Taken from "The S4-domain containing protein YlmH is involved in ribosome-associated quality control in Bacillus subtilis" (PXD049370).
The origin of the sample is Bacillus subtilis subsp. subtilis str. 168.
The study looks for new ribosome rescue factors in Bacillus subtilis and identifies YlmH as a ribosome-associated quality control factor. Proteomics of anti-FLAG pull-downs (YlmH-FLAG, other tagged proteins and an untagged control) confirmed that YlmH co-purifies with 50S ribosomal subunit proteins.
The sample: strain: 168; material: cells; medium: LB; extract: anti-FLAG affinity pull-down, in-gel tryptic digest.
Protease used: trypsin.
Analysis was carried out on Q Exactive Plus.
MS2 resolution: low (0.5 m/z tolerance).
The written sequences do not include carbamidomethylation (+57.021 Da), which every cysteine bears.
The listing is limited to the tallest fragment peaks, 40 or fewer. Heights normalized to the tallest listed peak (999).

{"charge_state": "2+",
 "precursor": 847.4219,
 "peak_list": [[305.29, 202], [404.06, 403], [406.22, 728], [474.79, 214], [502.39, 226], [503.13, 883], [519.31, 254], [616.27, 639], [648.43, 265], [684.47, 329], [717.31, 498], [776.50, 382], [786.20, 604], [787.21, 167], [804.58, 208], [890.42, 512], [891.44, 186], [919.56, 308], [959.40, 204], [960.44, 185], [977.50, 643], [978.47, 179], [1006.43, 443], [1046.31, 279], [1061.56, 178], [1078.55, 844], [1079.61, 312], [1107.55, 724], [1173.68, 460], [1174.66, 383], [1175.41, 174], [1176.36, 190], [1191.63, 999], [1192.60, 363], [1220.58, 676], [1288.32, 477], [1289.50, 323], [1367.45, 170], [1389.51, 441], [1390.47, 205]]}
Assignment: no peptide assigned
Neutral mass: 1692.829 Da